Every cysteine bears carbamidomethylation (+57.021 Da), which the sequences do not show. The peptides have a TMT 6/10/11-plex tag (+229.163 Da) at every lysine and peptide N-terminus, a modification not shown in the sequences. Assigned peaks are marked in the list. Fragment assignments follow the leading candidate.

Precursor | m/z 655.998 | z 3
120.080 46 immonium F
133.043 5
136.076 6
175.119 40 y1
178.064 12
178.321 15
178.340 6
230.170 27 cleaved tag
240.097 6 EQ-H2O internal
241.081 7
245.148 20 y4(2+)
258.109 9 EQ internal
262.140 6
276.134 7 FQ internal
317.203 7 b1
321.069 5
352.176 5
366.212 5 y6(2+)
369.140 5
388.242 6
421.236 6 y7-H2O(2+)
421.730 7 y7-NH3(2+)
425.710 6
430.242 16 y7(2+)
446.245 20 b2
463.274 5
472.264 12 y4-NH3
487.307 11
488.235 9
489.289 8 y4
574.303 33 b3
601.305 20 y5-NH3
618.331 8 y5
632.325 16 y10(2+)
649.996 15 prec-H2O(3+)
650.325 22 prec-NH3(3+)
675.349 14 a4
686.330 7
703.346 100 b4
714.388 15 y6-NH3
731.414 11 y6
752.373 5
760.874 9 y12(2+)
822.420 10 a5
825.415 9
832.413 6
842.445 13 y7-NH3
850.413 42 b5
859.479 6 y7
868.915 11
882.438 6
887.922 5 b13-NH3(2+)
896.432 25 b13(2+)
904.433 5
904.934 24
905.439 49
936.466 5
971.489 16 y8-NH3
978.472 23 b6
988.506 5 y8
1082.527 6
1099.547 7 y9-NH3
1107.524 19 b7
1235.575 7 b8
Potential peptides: {"SEQEFQEQLESARR": "99%"}
Protein: Methylcrotonoyl-CoA carboxylase subunit alpha, mitochondrial (MCCC1, Q96RQ3)

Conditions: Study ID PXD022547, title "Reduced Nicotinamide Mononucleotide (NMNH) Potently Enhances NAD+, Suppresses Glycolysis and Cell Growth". The specimen is from Homo sapiens. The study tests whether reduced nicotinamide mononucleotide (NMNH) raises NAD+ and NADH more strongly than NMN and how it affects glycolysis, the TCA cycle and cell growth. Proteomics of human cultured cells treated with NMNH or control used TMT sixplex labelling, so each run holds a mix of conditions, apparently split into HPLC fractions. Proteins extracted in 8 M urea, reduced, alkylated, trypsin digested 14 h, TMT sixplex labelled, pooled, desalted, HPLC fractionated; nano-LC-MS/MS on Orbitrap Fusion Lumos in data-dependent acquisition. Recorded for this sample: material: cultured cells. Digestion enzyme: trypsin. MS instrument: Orbitrap Fusion Lumos | fragmentation: HCD.